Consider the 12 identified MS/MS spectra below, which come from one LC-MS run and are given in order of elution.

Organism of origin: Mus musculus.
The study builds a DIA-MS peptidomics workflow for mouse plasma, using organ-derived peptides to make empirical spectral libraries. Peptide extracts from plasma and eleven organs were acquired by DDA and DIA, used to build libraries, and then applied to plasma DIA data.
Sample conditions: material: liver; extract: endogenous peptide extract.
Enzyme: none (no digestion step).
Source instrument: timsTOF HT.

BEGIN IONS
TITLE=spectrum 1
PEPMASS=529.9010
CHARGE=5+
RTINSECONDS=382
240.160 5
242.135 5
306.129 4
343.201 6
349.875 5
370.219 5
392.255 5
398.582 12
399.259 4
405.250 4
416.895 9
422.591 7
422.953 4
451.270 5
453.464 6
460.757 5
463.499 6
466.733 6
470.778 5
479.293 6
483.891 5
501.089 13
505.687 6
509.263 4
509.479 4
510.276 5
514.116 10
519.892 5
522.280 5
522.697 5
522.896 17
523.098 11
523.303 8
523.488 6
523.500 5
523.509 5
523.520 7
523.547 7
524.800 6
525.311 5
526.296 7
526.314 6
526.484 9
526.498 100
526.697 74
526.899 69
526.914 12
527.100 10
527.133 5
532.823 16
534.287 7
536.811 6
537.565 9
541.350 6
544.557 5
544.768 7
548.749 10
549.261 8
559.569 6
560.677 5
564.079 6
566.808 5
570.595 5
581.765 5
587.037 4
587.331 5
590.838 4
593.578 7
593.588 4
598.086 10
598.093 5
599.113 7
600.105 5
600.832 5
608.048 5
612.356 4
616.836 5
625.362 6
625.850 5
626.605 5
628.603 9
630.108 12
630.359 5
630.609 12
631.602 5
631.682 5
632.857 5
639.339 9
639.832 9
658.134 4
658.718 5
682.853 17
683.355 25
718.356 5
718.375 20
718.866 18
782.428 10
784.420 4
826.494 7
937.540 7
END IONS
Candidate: QKKDRVAQKKASFLRAQERAAES
Certainty: 0.90
Share of listed intensity explained: 41%
Peak assignments: 306.129 is y_3, 509.263 is y_9++, 639.339 is y_11++, 682.853 is y_12++, 718.375 is y_13++, 782.428 is y_14++, 826.494 is b_7, 242.135 is b_4-NH3++, 937.540 is b_8-NH3, 532.823 is b_9-H2O++, 526.296 is prec-H2O^5, 526.498 is prec-NH3^5, 526.697 is prec-NH3^5 isotope, 526.899 is prec-NH3^5 2nd isotope, 527.100 is prec-NH3^5 3rd isotope, 683.355 is y_12++ isotope

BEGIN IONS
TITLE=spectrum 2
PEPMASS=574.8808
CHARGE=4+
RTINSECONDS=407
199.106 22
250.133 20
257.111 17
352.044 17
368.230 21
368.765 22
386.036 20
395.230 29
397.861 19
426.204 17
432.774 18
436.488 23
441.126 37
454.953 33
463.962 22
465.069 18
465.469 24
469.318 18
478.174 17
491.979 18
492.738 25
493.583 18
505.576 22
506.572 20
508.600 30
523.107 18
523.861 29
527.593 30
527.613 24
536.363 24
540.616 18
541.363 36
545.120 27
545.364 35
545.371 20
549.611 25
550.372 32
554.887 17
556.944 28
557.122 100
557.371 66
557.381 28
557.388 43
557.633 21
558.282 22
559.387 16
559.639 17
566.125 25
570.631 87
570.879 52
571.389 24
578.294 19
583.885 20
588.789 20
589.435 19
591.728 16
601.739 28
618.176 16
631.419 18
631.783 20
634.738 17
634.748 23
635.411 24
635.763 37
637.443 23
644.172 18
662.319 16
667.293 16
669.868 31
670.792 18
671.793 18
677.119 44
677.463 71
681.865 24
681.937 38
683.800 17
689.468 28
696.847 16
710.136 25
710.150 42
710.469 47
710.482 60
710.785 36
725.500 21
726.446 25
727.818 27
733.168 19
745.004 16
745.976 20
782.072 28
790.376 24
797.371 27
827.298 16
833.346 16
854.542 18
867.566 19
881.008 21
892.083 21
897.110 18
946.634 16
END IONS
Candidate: APVKKLVAKGGKKKKQVLKFT
Certainty: 0.90
Share of listed intensity explained: 22%
Peak assignments: 395.230 is y_3, 368.230 is y_6++, 591.728 is y_16+++, 677.119 is y_18+++, 710.136 is y_19+++, 557.122 is y_20++++, 637.443 is b_6, 677.463 is b_19+++, 570.631 is prec-NH3++++, 557.371 is y_20++++ isotope, 570.879 is prec-NH3++++ isotope, 710.469 is y_19+++ isotope

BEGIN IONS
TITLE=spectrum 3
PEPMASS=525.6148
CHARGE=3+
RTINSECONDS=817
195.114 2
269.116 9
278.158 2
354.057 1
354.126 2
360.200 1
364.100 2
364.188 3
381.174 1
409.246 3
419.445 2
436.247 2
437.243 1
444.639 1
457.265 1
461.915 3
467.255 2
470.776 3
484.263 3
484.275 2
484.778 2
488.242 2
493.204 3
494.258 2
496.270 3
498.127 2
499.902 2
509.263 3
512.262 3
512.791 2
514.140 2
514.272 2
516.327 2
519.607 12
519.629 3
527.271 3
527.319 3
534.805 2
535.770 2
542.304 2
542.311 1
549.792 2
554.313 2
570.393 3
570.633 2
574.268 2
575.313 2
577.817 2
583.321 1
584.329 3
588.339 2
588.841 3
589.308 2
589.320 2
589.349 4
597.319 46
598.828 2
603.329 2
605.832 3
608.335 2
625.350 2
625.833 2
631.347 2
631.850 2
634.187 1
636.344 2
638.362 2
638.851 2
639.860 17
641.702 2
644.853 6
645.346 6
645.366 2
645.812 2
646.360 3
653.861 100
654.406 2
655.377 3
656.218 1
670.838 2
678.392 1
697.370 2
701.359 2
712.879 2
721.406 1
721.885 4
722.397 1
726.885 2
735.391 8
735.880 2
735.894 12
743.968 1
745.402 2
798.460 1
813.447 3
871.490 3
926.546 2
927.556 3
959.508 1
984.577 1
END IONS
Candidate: TTRKTPQGPPEIYS
Certainty: 0.90
Share of listed intensity explained: 53%
Peak assignments: 269.116 is y_2, 588.339 is b_5, 813.447 is b_7, 484.275 is b_9++, 597.319 is b_11++, 653.861 is b_12++, 735.391 is b_13++, 364.188 is y_3-H2O, 644.853 is b_12-H2O++, 645.346 is b_12-NH3++, 726.885 is b_13-NH3++, 519.607 is prec-H2O+++, 195.114 is PP internal, 437.243 is PPEI internal, 735.894 is b_13++ isotope

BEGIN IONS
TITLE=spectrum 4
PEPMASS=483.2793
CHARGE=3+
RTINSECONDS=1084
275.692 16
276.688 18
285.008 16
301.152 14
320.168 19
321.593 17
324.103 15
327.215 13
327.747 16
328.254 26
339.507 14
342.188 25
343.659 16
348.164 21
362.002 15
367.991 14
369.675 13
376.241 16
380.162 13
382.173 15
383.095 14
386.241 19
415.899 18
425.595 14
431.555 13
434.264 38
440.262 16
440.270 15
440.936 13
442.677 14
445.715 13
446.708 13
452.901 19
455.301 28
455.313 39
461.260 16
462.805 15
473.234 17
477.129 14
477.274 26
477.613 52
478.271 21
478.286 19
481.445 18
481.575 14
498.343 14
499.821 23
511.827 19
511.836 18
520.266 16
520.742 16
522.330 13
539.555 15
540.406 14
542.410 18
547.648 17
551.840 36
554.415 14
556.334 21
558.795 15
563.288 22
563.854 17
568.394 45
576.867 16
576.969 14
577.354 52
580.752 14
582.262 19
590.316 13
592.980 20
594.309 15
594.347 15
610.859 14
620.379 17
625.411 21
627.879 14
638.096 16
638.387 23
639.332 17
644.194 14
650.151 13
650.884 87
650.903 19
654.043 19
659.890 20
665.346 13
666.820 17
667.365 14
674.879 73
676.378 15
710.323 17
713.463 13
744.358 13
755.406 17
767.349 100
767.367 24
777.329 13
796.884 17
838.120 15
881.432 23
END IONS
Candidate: VARKLLGQRMFE
Certainty: 0.99
Share of listed intensity explained: 26%
Peak assignments: 582.262 is y_4, 710.323 is y_5, 767.349 is y_6, 674.879 is y_11++, 327.215 is b_3, 455.313 is b_4, 568.394 is b_5, 511.836 is b_9++, 577.354 is b_10++, 650.884 is b_11++, 275.692 is b_5-H2O++, 477.274 is prec-H2O+++, 342.188 is GQR internal

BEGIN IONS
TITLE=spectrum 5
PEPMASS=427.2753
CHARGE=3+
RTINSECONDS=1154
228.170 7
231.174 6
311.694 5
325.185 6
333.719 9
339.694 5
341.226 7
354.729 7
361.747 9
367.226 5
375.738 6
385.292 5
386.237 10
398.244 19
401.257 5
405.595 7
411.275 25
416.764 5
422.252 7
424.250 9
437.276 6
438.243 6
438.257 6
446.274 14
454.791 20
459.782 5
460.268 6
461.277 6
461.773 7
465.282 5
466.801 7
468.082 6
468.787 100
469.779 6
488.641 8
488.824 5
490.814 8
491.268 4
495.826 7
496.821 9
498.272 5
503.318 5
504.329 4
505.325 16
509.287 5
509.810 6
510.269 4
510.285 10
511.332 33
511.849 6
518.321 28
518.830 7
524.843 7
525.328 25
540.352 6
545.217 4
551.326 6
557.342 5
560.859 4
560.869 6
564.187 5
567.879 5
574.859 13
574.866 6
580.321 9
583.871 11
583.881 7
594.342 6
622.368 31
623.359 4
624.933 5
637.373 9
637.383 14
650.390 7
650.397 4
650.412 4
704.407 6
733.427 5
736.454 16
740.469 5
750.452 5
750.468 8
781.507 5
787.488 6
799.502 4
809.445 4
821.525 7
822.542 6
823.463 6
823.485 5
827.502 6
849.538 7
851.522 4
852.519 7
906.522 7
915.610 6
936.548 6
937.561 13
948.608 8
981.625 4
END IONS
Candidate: LSVKAKTAHIVL
Certainty: 0.99
Share of listed intensity explained: 23%
Peak assignments: 231.174 is y_2, 781.507 is y_7, 852.519 is y_8, 490.814 is y_9++, 540.352 is y_10++, 583.871 is y_11++, 799.502 is b_8, 936.548 is b_9, 468.787 is b_9++, 525.328 is b_10++, 574.859 is b_11++, 459.782 is b_9-H2O++, 460.268 is b_9-NH3++, 438.243 is KTAH internal

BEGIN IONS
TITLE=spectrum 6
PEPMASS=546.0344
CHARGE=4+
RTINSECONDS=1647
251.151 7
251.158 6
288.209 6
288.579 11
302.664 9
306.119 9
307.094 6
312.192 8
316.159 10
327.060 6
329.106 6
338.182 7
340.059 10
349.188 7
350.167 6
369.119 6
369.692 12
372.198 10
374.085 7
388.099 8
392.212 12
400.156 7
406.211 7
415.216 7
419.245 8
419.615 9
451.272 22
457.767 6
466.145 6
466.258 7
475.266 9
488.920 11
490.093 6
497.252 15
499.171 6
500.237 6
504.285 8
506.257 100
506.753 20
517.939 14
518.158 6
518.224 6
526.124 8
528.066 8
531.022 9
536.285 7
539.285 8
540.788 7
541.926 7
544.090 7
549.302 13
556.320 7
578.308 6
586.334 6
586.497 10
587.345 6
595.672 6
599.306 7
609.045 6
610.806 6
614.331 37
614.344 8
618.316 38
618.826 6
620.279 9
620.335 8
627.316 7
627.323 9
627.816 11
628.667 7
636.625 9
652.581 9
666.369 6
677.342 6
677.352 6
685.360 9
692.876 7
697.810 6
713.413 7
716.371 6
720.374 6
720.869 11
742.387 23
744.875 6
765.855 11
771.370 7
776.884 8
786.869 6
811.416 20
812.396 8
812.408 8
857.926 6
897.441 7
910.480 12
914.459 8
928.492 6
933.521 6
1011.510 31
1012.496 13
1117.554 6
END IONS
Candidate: LHTVYQSVELPETHQMLR
Certainty: 0.99
Share of listed intensity explained: 37%
Peak assignments: 419.245 is y_3, 914.459 is y_7, 1011.510 is y_8, 506.257 is y_8++, 627.316 is y_10++, 720.374 is y_12++, 251.151 is b_2, 451.272 is b_4, 614.331 is b_5, 742.387 is b_6, 415.216 is b_7++, 928.492 is b_8, 497.252 is y_8-H2O++, 618.316 is y_10-H2O++, 811.416 is b_7-H2O, 812.396 is b_7-NH3, 406.211 is b_7-H2O++, 910.480 is b_8-H2O, 586.334 is a_5, 338.182 is HTV internal

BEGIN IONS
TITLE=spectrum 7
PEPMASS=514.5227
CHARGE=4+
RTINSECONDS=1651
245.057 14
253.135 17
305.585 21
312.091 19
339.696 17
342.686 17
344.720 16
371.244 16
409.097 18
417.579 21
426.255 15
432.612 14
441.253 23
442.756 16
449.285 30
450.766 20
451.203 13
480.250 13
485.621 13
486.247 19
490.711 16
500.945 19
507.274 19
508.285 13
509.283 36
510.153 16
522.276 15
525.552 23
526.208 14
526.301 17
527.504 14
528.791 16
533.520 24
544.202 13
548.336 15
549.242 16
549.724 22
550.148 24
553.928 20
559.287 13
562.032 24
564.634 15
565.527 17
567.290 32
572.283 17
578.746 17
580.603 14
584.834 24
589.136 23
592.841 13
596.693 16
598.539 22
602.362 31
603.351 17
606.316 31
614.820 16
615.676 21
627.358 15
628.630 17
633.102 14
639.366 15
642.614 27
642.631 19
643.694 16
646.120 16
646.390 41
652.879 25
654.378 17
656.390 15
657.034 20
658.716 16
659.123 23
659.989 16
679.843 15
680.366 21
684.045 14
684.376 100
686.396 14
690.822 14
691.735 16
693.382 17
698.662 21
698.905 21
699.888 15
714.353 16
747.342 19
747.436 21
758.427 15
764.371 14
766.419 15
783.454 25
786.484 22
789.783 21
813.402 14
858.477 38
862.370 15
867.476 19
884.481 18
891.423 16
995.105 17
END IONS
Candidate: TTHNLLFGGTETVGTTLRH
Certainty: 0.99
Share of listed intensity explained: 21%
Peak assignments: 526.301 is y_4, 627.358 is y_5, 684.376 is y_6, 783.454 is y_7, 884.481 is y_8, 442.756 is y_8++, 507.274 is y_9++, 614.820 is y_12++, 567.290 is b_5, 680.366 is b_6, 509.283 is y_4-NH3, 766.419 is y_7-NH3, 867.476 is y_8-NH3, 606.316 is y_12-NH3++, 679.843 is y_13-NH3++, 371.244 is TLR internal

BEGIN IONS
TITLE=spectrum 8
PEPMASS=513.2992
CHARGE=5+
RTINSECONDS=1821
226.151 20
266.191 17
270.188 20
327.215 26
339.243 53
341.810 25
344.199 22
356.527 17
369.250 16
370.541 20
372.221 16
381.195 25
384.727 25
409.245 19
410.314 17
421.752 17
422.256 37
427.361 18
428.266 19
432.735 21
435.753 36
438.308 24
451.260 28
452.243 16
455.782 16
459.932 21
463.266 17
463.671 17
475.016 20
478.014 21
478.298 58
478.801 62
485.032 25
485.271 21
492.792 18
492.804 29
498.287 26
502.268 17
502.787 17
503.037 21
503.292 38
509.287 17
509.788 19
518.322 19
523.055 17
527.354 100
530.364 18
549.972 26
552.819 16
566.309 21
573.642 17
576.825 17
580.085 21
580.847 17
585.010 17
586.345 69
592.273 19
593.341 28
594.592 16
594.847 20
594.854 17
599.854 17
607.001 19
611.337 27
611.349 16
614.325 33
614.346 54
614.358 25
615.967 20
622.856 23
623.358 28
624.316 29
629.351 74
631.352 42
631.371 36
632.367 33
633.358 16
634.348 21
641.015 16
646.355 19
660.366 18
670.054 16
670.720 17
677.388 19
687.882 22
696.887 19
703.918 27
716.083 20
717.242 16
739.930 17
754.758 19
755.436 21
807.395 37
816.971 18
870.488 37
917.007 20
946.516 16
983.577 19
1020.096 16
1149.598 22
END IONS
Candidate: LGRTWKGAIFGGFKSKDSVPKLVA
Certainty: 0.90
Share of listed intensity explained: 26%
Peak assignments: 527.354 is y_5, 478.801 is y_9++, 586.345 is y_11++, 327.215 is b_3, 428.266 is b_4, 614.346 is b_5, 870.488 is b_8, 435.753 is b_8++, 983.577 is b_9, 622.856 is b_12++, 646.355 is b_18+++, 614.325 is b_12-NH3++, 687.882 is b_13-NH3++, 917.007 is b_17-NH3++, 339.243 is PKL internal, 438.308 is VPKL internal, 623.358 is b_12++ isotope

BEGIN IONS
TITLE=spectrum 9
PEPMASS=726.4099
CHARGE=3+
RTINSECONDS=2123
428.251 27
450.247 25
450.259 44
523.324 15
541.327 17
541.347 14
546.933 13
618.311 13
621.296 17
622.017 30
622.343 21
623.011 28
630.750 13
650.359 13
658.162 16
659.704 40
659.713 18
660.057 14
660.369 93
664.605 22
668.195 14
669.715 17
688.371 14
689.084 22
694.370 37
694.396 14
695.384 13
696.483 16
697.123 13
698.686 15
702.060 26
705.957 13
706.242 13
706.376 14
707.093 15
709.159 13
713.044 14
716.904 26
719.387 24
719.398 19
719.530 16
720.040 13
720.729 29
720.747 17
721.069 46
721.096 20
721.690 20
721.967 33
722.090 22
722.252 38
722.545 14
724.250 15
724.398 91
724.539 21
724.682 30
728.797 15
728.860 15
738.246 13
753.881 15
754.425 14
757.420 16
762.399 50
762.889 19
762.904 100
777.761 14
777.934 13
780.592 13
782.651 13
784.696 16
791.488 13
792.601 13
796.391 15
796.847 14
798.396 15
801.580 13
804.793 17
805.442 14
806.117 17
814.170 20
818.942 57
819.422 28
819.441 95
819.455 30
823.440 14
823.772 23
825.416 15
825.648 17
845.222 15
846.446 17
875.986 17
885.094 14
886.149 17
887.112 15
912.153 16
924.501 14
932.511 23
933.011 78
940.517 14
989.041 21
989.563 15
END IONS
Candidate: SIINIIHSSLAEPRVSVREG
Certainty: 0.90
Share of listed intensity explained: 23%
Peak assignments: 450.259 is y_8++, 650.359 is y_12++, 762.399 is y_14++, 818.942 is y_15++, 932.511 is y_17++, 989.041 is y_18++, 659.704 is y_18+++, 428.251 is b_4, 541.327 is b_5, 791.488 is b_7, 688.371 is b_13++, 753.881 is y_14-NH3++, 523.324 is b_5-H2O, 757.420 is b_14-H2O++, 720.729 is prec-NH3+++, 721.069 is prec-NH3+++ isotope, 819.441 is y_15++ isotope

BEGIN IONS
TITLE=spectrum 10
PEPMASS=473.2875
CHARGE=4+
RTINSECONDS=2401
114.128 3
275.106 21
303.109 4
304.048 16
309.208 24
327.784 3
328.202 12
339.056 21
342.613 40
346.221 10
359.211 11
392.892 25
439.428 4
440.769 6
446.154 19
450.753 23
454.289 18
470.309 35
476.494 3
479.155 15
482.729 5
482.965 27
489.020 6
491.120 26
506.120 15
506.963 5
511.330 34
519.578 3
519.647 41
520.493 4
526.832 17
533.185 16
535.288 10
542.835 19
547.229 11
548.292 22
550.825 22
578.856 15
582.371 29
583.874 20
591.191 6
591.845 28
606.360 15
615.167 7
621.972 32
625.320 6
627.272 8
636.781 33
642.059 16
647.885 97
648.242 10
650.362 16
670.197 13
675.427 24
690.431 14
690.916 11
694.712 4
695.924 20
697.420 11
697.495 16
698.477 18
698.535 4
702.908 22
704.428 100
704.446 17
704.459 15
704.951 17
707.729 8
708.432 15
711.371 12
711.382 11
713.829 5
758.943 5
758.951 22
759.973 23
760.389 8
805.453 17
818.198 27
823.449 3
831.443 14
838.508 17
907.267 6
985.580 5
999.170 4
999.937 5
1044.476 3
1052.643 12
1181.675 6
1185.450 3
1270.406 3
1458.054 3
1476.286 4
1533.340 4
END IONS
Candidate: TVRIVKHAFEIIHLLT
Certainty: 0.90
Share of listed intensity explained: 22%
Peak assignments: 838.508 is y_7, 985.580 is y_8, 470.309 is b_4, 1052.643 is b_9, 526.832 is b_9++, 1181.675 is b_10, 647.885 is b_11++, 704.428 is b_12++, 758.951 is y_13-NH3++, 695.924 is b_12-NH3++

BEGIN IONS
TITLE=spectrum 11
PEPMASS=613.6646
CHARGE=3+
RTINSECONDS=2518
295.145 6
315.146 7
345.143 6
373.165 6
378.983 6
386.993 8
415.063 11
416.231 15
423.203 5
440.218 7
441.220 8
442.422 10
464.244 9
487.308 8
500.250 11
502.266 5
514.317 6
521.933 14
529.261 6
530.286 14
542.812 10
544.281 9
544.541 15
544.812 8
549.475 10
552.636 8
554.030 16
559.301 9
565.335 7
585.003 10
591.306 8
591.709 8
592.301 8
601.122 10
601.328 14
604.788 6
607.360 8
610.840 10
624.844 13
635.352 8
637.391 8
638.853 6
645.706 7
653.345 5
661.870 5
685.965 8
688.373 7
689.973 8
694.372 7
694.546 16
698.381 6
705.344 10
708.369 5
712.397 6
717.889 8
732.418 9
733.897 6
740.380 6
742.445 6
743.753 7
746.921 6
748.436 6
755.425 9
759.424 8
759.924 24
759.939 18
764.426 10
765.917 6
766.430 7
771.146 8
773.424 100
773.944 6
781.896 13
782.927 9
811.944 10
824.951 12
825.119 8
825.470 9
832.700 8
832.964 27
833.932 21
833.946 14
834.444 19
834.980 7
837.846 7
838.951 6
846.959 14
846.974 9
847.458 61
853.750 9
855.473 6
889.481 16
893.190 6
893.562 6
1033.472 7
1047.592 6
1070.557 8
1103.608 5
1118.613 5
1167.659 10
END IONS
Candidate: ATGDLAKKYLWQGLFQ
Certainty: 0.90
Share of listed intensity explained: 21%
Peak assignments: 464.244 is y_4, 592.301 is y_5, 833.946 is y_14++, 345.143 is b_4, 529.261 is b_6, 688.373 is b_12++, 773.424 is b_14++, 846.959 is b_15++, 824.951 is y_14-H2O++, 440.218 is b_5-H2O, 708.369 is b_13-NH3++, 764.426 is b_14-H2O++, 834.444 is y_14++ isotope

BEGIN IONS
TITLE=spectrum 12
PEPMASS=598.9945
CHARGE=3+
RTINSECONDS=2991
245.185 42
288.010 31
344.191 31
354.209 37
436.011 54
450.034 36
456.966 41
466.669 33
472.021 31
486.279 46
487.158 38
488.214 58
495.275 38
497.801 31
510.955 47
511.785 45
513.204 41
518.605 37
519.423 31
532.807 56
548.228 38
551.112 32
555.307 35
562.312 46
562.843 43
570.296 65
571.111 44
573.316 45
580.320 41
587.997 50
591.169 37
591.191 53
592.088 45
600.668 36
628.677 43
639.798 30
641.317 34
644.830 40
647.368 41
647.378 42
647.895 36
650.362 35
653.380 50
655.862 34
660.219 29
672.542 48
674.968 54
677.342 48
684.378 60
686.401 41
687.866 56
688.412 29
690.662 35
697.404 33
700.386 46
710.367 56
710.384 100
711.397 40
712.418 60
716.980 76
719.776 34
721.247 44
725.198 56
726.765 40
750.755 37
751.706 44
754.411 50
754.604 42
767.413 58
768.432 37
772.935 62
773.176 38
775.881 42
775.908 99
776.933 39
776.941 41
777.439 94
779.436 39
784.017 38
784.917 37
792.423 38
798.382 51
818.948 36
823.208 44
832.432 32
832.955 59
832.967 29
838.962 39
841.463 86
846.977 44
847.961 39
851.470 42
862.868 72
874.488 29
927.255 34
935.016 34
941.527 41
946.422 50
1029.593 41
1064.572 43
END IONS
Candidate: (+42.01)-AEEEVAKLEKHLMLL
Certainty: 0.98
Share of listed intensity explained: 15%
Peak assignments: 245.185 is y_2, 562.843 is y_9++, 647.895 is y_11++, 712.418 is y_12++, 776.941 is y_13++, 841.463 is y_14++, 710.384 is b_12++, 775.908 is b_13++, 832.432 is b_14++, 768.432 is y_13-NH3++, 832.955 is y_14-NH3++, 644.830 is b_11-H2O++